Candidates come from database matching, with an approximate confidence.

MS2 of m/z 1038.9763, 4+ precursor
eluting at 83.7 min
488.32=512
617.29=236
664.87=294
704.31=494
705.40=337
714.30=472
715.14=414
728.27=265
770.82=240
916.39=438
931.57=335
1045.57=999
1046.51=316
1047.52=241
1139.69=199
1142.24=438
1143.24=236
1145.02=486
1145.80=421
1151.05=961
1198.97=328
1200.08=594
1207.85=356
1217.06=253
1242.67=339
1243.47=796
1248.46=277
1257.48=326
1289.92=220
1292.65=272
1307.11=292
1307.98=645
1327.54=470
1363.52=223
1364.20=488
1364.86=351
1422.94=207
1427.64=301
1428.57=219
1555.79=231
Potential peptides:
1. (+229.16)-DNGPDGMEPEGVIESNWNEIVDSFDDMNLSESLLR - 90%
Modified residues: a TMT 6/10/11-plex tag on the N-terminus | Molecular formula: C173[13C]4H271N44[15N]O66S2 | Monoisotopic mass: 4151.8779 Da | Precursor mass error: -0.4 ppm | Matched intensity: 42% | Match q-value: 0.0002 | From protein: Eukaryotic initiation factor 4A-I (EIF4A1, P60842) | Organism: Homo sapiens | Neutral mass: 4151.876 Da
Peak assignments:
mz,ion
488.32,y4+
617.29,y5+
664.87,b11++
704.31,y6+
728.27,b5+
770.82,b13++
916.39,b7+
931.57,y8+
1045.57,b8+
1046.51,b8+ 13C
1142.24,y19++
1198.97,y20++
1242.67,y21++
1292.65,y11+
1307.11,y22++
1363.52,y23++
1427.64,b12+
1428.57,b12+ 13C

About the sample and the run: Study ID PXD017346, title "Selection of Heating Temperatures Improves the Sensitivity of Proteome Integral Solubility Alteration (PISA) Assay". Species of origin: Homo sapiens. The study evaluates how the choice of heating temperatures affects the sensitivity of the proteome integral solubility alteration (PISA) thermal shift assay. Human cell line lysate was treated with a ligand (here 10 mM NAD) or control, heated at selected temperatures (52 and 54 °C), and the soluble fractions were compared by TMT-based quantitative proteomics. Conditions of this sample: material: cell line lysate. Protease used: trypsin. Mass spectrometer Orbitrap Fusion, fragmentation CID. MS2 resolution: low (0.5 m/z tolerance).